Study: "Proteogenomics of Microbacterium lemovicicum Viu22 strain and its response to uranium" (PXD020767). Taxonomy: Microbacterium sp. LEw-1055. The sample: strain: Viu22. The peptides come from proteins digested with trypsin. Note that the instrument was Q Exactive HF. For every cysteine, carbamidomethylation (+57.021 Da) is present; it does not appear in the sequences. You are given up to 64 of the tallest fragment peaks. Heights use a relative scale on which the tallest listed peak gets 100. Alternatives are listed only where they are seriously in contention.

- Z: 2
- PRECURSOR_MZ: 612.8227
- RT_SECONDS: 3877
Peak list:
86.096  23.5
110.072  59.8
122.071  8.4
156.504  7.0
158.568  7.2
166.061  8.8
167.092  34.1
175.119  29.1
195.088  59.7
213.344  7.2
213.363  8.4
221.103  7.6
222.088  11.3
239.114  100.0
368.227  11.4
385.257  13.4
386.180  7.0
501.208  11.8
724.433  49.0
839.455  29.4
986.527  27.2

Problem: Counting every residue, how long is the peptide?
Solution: Peptide length = 10 residues.

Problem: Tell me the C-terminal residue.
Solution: Arginine, symbol R.

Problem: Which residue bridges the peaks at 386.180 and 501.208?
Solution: A gap of 115.028 fits aspartate (D), residue mass 115.027.

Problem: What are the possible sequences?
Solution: THFDIPEPIR
Certainty: firm, 99%
Other possibilities: none

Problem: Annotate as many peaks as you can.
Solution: imm L/I (86.10); imm H (110.07); y1 (175.12); b2-H2O (221.10); b2 (239.11); y3-NH3 (368.23); y3 (385.26); b3 (386.18); b4 (501.21); y6 (724.43); y7 (839.46); y8 (986.53)